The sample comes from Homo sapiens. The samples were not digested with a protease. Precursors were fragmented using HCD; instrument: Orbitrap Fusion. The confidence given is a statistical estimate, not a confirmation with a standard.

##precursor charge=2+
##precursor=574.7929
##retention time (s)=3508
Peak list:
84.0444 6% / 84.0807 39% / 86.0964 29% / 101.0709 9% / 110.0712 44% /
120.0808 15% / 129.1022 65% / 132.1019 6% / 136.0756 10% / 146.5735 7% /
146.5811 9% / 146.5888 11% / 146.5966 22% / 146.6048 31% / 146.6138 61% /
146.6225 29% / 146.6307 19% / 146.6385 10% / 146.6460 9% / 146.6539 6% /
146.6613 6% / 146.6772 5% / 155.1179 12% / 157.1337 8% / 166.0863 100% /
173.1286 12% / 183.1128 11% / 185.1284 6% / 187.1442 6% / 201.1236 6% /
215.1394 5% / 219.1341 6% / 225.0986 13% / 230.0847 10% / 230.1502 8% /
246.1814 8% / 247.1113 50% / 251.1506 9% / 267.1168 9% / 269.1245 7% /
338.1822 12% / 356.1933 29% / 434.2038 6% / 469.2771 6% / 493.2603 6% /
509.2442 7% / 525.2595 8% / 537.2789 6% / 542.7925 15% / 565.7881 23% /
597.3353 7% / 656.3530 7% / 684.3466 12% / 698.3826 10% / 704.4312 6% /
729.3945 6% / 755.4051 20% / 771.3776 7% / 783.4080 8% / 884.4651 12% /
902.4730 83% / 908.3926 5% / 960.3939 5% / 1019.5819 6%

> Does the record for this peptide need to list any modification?
Yes, it carries oxidation on M2.

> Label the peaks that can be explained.
132.1019 -> y1; 219.1341 -> y2; 356.1933 -> y3; 469.2771 -> y4; 597.3353 -> y5; 698.3826 -> y6; 755.4051 -> y7; 902.4730 -> y8; 525.2595 -> y9²⁺; 247.1113 -> b2; 509.2442 -> b9²⁺; 201.1236 -> y2-H2O; 338.1822 -> y3-H2O; 884.4651 -> y8-H2O; 493.2603 -> y9-CH4SO²⁺; 183.1128 -> b2-CH4SO; 729.3945 -> b7-CH4SO; 542.7925 -> precursor-CH4SO²⁺; 565.7881 -> precursor-H2O²⁺; 434.2038 -> FGTQ internal; 84.0444 -> immonium Q-NH3; 86.0964 -> immonium L/I; 101.0709 -> immonium Q; 110.0712 -> immonium H; 120.0808 -> immonium F

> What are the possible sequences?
{"VM(ox)FGTQIHSI": "almost certain"}

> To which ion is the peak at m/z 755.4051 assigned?
You are looking at y7 at m/z 755.4051, which corresponds to the last 7 residues (GTQIHSI), charge 1+.

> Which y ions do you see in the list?
y1, y2, y3, y4, y5, y6, y7, y8 and y9.

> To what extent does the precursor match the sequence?
Against the calculated m/z of 574.7921, the error is +1.4 ppm.